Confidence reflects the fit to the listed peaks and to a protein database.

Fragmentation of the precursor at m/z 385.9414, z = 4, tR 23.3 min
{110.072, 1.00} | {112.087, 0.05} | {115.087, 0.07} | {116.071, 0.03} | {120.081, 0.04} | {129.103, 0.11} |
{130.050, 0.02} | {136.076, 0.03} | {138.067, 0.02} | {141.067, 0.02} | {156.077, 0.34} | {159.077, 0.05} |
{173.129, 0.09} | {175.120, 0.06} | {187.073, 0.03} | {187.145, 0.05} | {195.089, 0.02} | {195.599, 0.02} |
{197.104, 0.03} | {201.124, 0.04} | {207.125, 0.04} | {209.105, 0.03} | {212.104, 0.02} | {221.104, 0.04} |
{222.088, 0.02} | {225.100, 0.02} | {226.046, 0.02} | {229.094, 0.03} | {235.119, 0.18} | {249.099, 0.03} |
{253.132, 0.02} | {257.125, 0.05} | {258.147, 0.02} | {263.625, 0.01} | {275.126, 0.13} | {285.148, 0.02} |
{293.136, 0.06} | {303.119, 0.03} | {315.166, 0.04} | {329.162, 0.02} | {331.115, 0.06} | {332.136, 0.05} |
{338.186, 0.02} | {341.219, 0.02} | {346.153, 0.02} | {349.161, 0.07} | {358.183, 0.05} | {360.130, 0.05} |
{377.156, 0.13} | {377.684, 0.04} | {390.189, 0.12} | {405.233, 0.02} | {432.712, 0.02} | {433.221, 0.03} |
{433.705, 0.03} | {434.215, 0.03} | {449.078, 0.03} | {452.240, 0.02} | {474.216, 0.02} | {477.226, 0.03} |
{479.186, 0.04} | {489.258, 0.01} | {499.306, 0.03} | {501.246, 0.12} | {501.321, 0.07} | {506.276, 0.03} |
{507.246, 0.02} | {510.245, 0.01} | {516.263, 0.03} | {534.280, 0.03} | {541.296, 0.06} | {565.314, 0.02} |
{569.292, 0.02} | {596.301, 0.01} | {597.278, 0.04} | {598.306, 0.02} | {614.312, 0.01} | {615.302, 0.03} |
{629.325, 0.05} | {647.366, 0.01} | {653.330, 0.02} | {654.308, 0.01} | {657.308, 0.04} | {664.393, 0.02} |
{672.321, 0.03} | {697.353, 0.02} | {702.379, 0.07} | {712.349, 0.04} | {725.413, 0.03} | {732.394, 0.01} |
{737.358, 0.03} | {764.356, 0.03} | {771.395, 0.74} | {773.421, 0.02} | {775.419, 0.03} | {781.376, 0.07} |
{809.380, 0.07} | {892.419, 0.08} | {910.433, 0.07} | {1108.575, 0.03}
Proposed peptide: [Gln->pyro-Glu]-QQHPPTHTLQPHH 0.99
Modified residues: cyclisation to pyroglutamate on the N-terminus
Chemical formula: C68H97N23O19
Calculated monoisotopic mass: 1539.7331 Da
Error: +2.2 ppm
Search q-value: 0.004
Taxon: Homo sapiens
Measured neutral mass: 1539.736 Da
Order not shown by the fragments: Q1-H3, P5-T6, L9-Q10
Annotation: y1 156.077, y2 293.136, y3 390.189, y3 2+ 195.599, y6 732.394, y9 2+ 534.280, b3 377.156, b4 474.216, b6 672.321, b7 809.380, b8 910.433, y1-H2O 138.067, y2-H2O 275.126, y5-NH3 614.312, y6-NH3 2+ 358.183, y8-NH3 2+ 477.226, b2-H2O 222.088, b3-NH3 360.130, b4-NH3 2+ 229.094, b6-H2O 654.308, b8-H2O 892.419, a2 212.104, a3 349.161, internal HPPT 433.221, imm. H 110.072

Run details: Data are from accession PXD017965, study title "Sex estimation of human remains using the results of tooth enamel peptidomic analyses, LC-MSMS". The sample originates from Homo sapiens. Experimental condition: material: tooth enamel (archaeological remains). Protease digestion: not performed. Data were collected on Q Exactive.